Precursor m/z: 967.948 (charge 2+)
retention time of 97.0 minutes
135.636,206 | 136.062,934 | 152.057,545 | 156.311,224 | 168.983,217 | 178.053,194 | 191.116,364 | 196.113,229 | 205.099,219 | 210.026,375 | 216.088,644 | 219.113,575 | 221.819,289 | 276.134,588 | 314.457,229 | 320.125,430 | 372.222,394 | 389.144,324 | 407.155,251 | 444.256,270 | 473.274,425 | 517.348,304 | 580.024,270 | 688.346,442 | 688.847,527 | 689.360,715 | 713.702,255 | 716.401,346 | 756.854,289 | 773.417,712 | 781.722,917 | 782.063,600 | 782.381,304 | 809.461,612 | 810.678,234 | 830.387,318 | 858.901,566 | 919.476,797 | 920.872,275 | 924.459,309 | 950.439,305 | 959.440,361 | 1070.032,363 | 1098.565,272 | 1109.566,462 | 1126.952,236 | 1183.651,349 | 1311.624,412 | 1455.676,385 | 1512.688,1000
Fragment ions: 191.116 is a(2)+ | 219.113 is b(2)+ | 276.134 is b(3)+ | 407.155 is int. QDY | 517.348 is y(4)+ | 756.854 is y(14)++ | 809.461 is y(6)+ | 830.387 is y(15)++ | 858.901 is y(16)++ | 959.440 is prec-NH3++ | 1109.566 is y(9)+ | 1311.624 is y(11)+ | 1455.676 is y(13)+ | 1512.688 is y(14)+
Candidates, best first:
1. FAGFGGSSDGQDYETIRK [90%]
Modified residues: none
Backbone bonds with an ion: 8 of 17
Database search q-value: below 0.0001
Neutral mass: 1933.881 Da

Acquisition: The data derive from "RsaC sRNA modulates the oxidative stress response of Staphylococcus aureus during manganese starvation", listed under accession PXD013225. The biological material was derived from Staphylococcus aureus. Digest: trypsin.